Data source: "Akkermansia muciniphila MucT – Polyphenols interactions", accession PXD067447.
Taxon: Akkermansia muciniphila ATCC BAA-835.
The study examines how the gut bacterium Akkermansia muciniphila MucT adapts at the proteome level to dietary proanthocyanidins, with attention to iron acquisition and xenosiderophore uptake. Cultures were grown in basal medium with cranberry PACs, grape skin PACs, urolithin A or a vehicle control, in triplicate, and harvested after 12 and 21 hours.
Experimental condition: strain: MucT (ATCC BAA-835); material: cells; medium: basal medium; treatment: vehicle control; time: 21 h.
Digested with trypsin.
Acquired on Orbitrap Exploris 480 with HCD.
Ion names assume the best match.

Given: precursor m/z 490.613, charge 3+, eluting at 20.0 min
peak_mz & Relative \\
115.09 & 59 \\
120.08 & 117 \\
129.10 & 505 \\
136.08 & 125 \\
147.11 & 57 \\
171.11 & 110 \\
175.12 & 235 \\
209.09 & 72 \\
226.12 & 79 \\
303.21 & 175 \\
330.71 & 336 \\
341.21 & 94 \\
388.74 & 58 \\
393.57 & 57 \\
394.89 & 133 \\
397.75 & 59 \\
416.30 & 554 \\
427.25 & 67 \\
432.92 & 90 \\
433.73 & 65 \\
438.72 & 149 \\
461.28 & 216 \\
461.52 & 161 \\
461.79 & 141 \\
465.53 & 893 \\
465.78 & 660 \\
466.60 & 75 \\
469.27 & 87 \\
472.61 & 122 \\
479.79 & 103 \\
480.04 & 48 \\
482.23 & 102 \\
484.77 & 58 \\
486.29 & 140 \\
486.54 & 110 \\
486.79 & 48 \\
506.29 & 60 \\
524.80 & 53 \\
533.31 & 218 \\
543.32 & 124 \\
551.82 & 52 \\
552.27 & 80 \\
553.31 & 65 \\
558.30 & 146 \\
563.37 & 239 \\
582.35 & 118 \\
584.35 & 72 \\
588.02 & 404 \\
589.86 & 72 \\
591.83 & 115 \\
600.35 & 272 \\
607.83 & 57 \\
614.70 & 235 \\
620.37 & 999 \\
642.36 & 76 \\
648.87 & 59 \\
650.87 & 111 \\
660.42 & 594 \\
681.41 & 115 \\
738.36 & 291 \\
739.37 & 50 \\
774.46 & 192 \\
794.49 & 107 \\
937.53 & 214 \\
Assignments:
m/z 175.12: y1
m/z 484.77: y9^2
m/z 558.30: y10^2
m/z 607.83: y11^2
m/z 115.09: a2
m/z 120.08: imm. F
Peptide: AALVFAASADKHIR, fairly high
Modifications: none | Formula: C66H108N20O18 | Share of listed intensity explained: 6% | Backbone bonds with an ion: 4 of 13 | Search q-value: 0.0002 | From protein: Dihydrofolate synthase/folylpolyglutamate synthase (Amuc_0918, B2UQL5) | Organism: Akkermansia muciniphila | Precursor neutral mass: 1468.817 Da